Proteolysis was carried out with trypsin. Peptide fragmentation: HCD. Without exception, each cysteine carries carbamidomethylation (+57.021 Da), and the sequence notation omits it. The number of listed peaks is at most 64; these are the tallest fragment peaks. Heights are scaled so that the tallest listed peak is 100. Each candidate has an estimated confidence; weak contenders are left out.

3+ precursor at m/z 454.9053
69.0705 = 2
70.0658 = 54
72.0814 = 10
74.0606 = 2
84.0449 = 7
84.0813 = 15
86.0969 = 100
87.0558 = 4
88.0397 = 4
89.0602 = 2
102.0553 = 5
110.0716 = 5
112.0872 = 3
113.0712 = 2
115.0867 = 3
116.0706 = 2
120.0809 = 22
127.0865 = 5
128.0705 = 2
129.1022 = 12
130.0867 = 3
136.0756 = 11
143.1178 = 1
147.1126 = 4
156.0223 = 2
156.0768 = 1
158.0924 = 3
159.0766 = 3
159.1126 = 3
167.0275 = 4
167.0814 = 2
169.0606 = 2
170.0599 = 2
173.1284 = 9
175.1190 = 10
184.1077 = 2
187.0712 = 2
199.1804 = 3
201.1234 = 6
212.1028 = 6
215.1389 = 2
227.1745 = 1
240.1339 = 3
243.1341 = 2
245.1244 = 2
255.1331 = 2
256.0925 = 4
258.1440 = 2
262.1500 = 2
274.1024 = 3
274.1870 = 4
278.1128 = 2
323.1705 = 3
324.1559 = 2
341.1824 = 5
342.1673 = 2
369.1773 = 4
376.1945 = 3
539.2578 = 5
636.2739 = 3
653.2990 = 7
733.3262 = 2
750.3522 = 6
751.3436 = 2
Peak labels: 175.1190 is y1, 262.1500 is y2, 376.1945 is y3, 539.2578 is y4, 653.2990 is y5, 750.3522 is y6, 187.0712 is b2, 274.1024 is b3, 158.0924 is y1-17, 245.1244 is y2-17, 636.2739 is y5-17, 733.3262 is y6-17, 169.0606 is b2-18, 256.0925 is b3-18, 369.1773 is b4-18, 102.0553 is a1, 159.0766 is a2, 173.1284 is internal SL-28, 184.1077 is internal PN-28, 199.1804 is internal LL-28, 201.1234 is internal SL, 212.1028 is internal PN, 227.1745 is internal LL, 240.1339 is internal GSL-18, 258.1440 is internal GSL, 278.1128 is internal NY, 70.0658 is P immonium, 84.0449 is E-18 immonium, 86.0969 is L/I immonium, 87.0558 is N immonium, 112.0872 is R-17 immonium, 136.0756 is Y immonium
Best candidate: EGSLLLPNYNSR - 99%
PTMs: none; Formula: C59H95N17O20; Precursor mass error: +0.1 ppm; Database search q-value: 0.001; Precursor neutral mass: 1361.694 Da; Order not fixed by the main ion series: E1-G2